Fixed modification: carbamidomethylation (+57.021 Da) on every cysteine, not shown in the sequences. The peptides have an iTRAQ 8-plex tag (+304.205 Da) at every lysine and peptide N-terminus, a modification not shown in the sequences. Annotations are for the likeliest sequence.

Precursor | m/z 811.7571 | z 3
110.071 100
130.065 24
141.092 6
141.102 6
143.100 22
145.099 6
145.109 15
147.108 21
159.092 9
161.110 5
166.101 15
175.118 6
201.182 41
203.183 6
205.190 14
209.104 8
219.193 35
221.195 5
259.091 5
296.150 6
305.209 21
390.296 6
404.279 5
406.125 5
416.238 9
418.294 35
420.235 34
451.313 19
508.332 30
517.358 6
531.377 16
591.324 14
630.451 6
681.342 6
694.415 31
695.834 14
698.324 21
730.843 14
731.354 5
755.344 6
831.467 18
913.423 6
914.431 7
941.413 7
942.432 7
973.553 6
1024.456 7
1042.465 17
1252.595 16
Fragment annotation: [(110.071, "immonium H"), (159.092, "immonium W"), (305.209, "intact tag"), (416.238, "y4^2+"), (420.235, "b1"), (451.313, "y1"), (508.332, "y2"), (591.324, "y8^2+"), (694.415, "y3"), (698.324, "b3"), (730.843, "b10^2+"), (755.344, "b4"), (831.467, "y4"), (913.423, "a5"), (941.413, "b5"), (973.553, "y6"), (1024.456, "b6-18"), (1042.465, "b6"), (1252.595, "b8")]
Suggested sequence: DYDGWTPLHAAAHWGK
Certainty: secure
Elemental formula: C99[13C]14H161N29[15N]2O29; Error: +0.3 ppm; Intensity explained: 51%; Cleavages seen: 11 of 15

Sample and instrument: Proteolytic enzyme: trypsin. Run on Q Exactive.